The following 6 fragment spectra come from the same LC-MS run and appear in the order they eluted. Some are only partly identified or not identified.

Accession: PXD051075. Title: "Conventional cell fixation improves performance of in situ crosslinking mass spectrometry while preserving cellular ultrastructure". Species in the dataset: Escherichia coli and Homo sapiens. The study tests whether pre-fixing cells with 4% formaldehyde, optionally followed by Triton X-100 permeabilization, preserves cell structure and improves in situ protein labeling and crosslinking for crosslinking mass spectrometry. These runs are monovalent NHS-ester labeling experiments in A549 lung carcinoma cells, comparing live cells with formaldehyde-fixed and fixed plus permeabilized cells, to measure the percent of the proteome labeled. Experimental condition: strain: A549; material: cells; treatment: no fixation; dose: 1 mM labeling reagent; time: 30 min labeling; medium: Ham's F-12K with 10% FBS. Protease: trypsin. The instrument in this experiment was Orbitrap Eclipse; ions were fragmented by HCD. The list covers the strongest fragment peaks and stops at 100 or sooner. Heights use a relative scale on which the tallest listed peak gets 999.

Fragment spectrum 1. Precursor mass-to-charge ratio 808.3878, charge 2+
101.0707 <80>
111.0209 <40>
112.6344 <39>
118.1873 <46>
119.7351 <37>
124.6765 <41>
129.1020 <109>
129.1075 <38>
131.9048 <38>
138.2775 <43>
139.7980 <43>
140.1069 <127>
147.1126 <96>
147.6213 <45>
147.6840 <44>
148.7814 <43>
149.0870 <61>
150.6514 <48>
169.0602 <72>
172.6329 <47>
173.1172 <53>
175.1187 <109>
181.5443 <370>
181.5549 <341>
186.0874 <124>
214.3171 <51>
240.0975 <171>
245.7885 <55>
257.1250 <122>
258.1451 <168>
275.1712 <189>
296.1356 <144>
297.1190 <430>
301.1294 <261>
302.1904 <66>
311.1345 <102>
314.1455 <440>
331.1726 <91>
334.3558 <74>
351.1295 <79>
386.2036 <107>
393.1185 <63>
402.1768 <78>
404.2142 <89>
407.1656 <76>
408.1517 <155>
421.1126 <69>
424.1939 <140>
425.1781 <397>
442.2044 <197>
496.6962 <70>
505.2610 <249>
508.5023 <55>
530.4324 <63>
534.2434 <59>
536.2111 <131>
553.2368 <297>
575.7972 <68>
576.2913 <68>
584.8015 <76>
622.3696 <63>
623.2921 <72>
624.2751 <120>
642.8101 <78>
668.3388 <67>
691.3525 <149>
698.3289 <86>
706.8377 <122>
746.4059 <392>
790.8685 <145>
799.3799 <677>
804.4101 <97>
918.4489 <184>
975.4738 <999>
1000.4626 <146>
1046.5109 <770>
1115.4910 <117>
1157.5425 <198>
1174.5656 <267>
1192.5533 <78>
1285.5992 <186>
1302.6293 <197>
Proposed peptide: QGQQQAGGDGK[Propionyl]TEQK
ID confidence: fairly confident, 90%
Close rivals: nothing close
Calculated mass: 1614.7598 Da
Share of listed intensity explained: 63%
Protein's organism: Homo sapiens
Peak labels: 147.1126 is y1, 275.1712 is y2, 404.2142 is y3, 505.2610 is y4, 746.4059 is y6, 918.4489 is y8, 975.4738 is y9, 1046.5109 is y10, 1174.5656 is y11, 1302.6293 is y12, 186.0874 is b2, 314.1455 is b3, 442.2044 is b4, 129.1020 is y1-H2O, 258.1451 is y2-NH3, 386.2036 is y3-H2O, 1157.5425 is y11-NH3, 1285.5992 is y12-NH3, 642.8101 is y12-H2O^2, 706.8377 is y13-H2O^2, 169.0602 is b2-NH3, 296.1356 is b3-H2O, 297.1190 is b3-NH3, 424.1939 is b4-H2O, 425.1781 is b4-NH3, 553.2368 is b5-NH3, 623.2921 is b6-H2O, 624.2751 is b6-NH3, 101.0707 is a1, 799.3799 is p-H2O^2, 257.1250 is int. QQ

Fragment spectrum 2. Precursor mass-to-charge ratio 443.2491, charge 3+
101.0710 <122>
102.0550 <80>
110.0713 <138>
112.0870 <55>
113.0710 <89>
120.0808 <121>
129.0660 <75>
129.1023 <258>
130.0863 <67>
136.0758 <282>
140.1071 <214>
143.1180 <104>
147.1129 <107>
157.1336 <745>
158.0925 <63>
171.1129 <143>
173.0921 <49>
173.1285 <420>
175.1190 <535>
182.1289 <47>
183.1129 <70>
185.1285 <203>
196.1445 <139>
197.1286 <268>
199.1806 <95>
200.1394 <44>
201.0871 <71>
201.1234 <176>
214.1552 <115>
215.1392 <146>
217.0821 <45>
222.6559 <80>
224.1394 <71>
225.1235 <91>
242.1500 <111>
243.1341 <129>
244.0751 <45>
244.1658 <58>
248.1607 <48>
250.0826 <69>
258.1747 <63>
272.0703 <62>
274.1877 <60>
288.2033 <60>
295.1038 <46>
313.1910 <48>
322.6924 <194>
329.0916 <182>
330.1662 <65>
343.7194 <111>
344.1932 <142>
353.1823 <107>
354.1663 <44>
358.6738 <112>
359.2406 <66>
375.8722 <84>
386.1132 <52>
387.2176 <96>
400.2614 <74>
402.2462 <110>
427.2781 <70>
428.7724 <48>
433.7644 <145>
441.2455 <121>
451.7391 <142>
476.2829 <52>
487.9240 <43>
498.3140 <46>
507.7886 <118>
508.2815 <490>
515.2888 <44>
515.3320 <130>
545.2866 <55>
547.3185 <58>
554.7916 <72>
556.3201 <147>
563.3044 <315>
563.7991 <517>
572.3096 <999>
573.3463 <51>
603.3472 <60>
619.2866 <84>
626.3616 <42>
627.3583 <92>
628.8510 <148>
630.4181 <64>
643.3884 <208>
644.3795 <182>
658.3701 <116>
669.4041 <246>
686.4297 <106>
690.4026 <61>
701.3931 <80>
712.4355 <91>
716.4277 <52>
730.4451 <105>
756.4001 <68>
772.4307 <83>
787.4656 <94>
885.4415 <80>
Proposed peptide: ALELEQERK[Propionyl]R
ID confidence: fairly confident, 90%
Close rivals: nothing close
Calculated mass: 1326.7256 Da
Share of listed intensity explained: 34%
Protein's organism: Homo sapiens
Peak labels: 175.1190 is y1, 359.2406 is y2, 258.1747 is y3^2, 644.3795 is y4, 322.6924 is y4^2, 507.7886 is y7^2, 572.3096 is y8^2, 628.8510 is y9^2, 185.1285 is b2, 158.0925 is y1-NH3, 498.3140 is y3-NH3, 627.3583 is y4-NH3, 563.3044 is y8-H2O^2, 563.7991 is y8-NH3^2, 157.1336 is a2, 101.0710 is immonium Q, 102.0550 is immonium E, 112.0870 is immonium R-NH3

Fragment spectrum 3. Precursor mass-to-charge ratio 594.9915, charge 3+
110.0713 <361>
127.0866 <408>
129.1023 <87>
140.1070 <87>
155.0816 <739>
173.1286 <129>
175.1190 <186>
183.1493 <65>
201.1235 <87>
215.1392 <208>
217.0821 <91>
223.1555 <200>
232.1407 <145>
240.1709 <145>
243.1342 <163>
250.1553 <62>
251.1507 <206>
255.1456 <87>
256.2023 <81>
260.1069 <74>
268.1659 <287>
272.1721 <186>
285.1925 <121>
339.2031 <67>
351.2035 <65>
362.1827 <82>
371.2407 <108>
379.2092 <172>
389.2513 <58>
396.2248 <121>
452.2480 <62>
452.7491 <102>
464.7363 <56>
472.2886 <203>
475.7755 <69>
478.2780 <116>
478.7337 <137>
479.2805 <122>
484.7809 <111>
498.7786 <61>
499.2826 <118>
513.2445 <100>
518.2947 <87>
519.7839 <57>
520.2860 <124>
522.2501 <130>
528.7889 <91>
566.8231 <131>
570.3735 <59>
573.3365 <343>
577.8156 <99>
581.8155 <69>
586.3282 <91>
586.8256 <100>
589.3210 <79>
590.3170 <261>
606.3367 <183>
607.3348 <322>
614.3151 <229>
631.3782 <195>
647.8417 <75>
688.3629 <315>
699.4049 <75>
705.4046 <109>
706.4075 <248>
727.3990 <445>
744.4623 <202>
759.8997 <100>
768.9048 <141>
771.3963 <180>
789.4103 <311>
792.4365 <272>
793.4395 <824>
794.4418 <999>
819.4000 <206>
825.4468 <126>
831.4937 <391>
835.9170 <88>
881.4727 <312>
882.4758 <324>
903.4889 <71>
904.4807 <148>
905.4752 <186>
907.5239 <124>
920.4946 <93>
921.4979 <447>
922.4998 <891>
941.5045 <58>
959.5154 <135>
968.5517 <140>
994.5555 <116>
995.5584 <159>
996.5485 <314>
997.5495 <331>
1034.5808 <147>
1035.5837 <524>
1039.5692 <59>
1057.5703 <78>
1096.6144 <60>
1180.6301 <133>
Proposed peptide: KGEK[Propionyl]DIPGLTDTTVPR
ID confidence: leaning, 65%
Close rivals: K[Propionyl]GEKDIPGLTDTTVPR, doubtful, 20%
Positional isomers that this scan does not fully resolve.
Protein's organism: Homo sapiens
Peak labels for the leading candidate: 175.1190 is y1, 272.1721 is y2, 371.2407 is y3, 472.2886 is y4, 573.3365 is y5, 688.3629 is y6, 789.4103 is y7, 959.5154 is y9, 528.7889 is y10^2, 499.2826 is b4, 614.3151 is b5, 727.3990 is b6, 881.4727 is b8, 994.5555 is b9, 255.1456 is y2-NH3, 771.3963 is y7-H2O, 941.5045 is y9-H2O, 519.7839 is y10-H2O^2, 699.4049 is a6, 589.3210 is p-NH3^3, 882.4758 is b8+i

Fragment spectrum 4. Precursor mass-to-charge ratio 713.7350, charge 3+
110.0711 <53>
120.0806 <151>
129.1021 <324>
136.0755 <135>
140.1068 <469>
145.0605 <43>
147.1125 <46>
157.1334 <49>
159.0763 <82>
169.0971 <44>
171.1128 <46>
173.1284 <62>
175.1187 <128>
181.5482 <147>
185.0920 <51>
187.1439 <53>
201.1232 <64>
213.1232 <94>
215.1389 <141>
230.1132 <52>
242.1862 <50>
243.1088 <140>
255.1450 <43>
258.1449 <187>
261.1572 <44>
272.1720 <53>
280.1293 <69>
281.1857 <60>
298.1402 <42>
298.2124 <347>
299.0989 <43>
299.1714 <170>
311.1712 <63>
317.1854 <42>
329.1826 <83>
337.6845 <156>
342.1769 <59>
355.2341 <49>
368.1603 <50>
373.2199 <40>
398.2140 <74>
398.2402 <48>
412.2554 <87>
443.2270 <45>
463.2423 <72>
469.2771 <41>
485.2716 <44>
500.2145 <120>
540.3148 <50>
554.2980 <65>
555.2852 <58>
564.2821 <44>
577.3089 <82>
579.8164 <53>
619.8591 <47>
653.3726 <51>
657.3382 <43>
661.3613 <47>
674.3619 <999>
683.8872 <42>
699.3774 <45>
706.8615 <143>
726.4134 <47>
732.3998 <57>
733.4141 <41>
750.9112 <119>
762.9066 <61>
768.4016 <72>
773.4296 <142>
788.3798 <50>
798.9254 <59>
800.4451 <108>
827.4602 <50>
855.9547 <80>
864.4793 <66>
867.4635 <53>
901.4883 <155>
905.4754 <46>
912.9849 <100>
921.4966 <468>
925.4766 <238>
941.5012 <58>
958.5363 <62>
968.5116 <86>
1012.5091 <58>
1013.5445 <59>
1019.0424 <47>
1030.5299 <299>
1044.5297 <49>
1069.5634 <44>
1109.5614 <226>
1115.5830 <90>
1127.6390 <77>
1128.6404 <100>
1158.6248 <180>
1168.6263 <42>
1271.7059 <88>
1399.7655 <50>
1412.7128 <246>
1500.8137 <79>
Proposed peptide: LK[Propionyl]NQVTQLKEQVPGFTPR
ID confidence: fairly confident, 90%
Close rivals: nothing close
Calculated mass: 2138.1848 Da
Share of listed intensity explained: 52%
Protein's organism: Homo sapiens
Peak labels: 175.1187 is y1, 272.1720 is y2, 373.2199 is y3, 577.3089 is y5, 674.3619 is y6, 337.6845 is y6^2, 773.4296 is y7, 901.4883 is y8, 1030.5299 is y9, 1158.6248 is y10, 579.8164 is y10^2, 1271.7059 is y11, 1399.7655 is y12, 1500.8137 is y13, 750.9112 is y13^2, 800.4451 is y14^2, 864.4793 is y15^2, 921.4966 is y16^2, 298.2124 is b2, 412.2554 is b3, 540.3148 is b4, 619.8591 is b10^2, 683.8872 is b11^2, 255.1450 is y2-NH3, 657.3382 is y6-NH3, 855.9547 is y15-NH3^2, 912.9849 is y16-NH3^2, 281.1857 is b2-NH3, 173.1284 is int. VT-CO, 201.1232 is int. VT, 230.1132 is int. TQ, 242.1862 is int. LK, 243.1088 is int. NQ, 258.1449 is int. KE, 299.1714 is int. K[Propionyl]N, 311.1712 is int. QVT-H2O, 329.1826 is int. QVT, 342.1769 is int. NQV, 443.2270 is int. NQVT, 485.2716 is int. KEQV, 120.0806 is immonium F

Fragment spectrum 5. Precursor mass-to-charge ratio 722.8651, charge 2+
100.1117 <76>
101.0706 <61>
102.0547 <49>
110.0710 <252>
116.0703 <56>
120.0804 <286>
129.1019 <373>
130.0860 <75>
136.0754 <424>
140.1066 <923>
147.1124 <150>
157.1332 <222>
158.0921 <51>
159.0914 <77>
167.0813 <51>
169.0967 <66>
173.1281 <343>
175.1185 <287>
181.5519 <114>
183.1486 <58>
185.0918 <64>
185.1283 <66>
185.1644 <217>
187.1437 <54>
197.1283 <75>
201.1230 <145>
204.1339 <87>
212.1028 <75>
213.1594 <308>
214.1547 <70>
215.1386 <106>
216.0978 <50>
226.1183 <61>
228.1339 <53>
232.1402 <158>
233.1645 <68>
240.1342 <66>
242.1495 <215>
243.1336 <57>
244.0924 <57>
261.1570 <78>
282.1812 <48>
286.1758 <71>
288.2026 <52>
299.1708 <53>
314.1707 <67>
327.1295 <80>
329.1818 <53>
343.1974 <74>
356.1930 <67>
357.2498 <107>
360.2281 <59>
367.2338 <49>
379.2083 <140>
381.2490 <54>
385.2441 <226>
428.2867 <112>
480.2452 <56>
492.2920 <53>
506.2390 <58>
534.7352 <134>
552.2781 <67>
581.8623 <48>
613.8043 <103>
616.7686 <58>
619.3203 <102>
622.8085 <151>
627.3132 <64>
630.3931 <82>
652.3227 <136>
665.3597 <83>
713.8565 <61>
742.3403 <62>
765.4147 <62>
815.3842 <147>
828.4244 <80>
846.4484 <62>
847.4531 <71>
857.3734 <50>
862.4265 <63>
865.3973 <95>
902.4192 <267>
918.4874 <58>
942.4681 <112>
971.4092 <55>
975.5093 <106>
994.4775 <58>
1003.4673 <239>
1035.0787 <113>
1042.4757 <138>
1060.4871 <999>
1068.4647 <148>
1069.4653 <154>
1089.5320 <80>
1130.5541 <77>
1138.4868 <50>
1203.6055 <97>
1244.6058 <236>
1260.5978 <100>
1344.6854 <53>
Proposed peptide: SLK[Propionyl]GTSYC[Carbamidomethyl]LFGR
ID confidence: fairly confident, 90%
Close rivals: nothing close
Calculated mass: 1443.7180 Da
Share of listed intensity explained: 38%
Protein's organism: Homo sapiens
Peak labels: 175.1185 is y1, 232.1402 is y2, 379.2083 is y3, 492.2920 is y4, 652.3227 is y5, 815.3842 is y6, 902.4192 is y7, 1003.4673 is y8, 1060.4871 is y9, 1244.6058 is y10, 622.8085 is y10^2, 201.1230 is b2, 385.2441 is b3, 158.0921 is y1-NH3, 1042.4757 is y9-H2O, 613.8043 is y10-H2O^2, 367.2338 is b3-H2O, 173.1281 is a2, 357.2498 is a3, 713.8565 is p-H2O^2, 343.1974 is int. K[Propionyl]GT, 120.0804 is immonium F, 136.0754 is immonium Y

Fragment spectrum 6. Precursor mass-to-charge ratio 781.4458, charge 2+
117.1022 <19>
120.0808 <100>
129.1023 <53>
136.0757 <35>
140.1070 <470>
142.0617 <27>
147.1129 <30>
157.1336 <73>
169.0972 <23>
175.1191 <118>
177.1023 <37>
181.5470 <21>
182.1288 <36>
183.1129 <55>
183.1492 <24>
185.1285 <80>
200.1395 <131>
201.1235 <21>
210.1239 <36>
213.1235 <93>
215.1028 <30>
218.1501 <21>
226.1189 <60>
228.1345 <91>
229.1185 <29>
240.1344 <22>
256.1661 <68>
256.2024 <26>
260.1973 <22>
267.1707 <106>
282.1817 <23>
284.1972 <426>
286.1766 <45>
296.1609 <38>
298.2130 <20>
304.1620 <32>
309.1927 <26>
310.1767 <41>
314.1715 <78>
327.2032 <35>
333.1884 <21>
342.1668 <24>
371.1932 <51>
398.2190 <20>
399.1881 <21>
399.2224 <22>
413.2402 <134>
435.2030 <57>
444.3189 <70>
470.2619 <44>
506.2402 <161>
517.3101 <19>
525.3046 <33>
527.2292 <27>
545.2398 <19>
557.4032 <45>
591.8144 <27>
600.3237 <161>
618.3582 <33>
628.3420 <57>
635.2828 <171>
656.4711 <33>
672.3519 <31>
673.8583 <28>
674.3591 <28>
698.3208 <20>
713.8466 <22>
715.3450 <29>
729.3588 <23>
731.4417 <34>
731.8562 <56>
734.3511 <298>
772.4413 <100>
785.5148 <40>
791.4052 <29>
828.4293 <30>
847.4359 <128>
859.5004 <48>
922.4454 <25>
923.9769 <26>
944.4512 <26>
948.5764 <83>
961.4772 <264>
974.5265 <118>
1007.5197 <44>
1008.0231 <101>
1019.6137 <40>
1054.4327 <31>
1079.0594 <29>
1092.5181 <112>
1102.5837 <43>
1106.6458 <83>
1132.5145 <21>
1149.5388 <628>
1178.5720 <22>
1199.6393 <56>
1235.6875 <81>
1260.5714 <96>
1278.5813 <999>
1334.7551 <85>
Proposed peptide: QVVESAYEVIK[Propionyl]LK
ID confidence: tentative, 40%
Close rivals: nothing close
Peak labels: 147.1129 is y1, 260.1973 is y2, 444.3189 is y3, 557.4032 is y4, 656.4711 is y5, 785.5148 is y6, 948.5764 is y7, 1019.6137 is y8, 1106.6458 is y9, 1235.6875 is y10, 1334.7551 is y11, 228.1345 is b2, 327.2032 is b3, 129.1023 is y1-H2O, 210.1239 is b2-H2O, 309.1927 is b3-H2O, 310.1767 is b3-NH3, 200.1395 is a2, 772.4413 is p-H2O^2, 136.0757 is immonium Y